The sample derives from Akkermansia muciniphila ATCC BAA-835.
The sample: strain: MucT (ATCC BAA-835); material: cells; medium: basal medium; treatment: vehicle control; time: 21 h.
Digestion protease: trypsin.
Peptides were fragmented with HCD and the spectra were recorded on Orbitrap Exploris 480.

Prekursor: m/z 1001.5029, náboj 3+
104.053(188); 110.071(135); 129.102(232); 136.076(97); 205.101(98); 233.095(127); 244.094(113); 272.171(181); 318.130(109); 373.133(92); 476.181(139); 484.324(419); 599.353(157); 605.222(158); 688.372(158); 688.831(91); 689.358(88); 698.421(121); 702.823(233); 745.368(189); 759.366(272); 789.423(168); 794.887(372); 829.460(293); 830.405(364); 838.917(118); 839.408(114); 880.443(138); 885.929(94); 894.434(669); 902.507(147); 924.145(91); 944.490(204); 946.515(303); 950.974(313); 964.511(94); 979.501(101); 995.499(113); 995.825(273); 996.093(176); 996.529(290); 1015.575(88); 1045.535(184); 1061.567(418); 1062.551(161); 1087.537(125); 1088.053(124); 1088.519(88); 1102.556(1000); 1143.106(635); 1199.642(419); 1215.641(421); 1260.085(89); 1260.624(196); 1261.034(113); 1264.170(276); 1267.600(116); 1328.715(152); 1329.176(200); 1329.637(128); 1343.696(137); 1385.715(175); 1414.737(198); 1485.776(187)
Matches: {"MTNEELYMVRHLAAQIGTDMVDIVPR": "high"}
Calculated mass: 3001.4824 Da
Intensity explained: 73%
Taxon: Akkermansia muciniphila
Observed mass: 3001.487 Da
Explained peaks: M immonium (104.053) | H immonium (110.071) | Y immonium (136.076) | a2 (205.101) | b2 (233.095) | int NE (244.094) | y2 (272.171) | int NEE (373.133) | b4 (476.181) | y4 (484.324) | y5 (599.353) | b5 (605.222) | y6 (698.421) | b11++ (702.823) | b12++ (759.366) | b13++ (794.887) | y7 (829.460) | b14++ (830.405) | b15-NH3++ (885.929) | b15++ (894.434) | y24+++ (924.145) | y8 (944.490) | y17++ (946.515) | b16++ (950.974) | p-H2O+++ (995.499) | p-NH3+++ (995.825) | y9 (1045.535) | y19++ (1061.567) | y10 (1102.556) | y20++ (1143.106) | y21++ (1199.642) | y11 (1215.641) | b22++ (1260.085) | y22++ (1264.170) | y12 (1343.696) | y24++ (1385.715) | y13 (1414.737) | y14 (1485.776)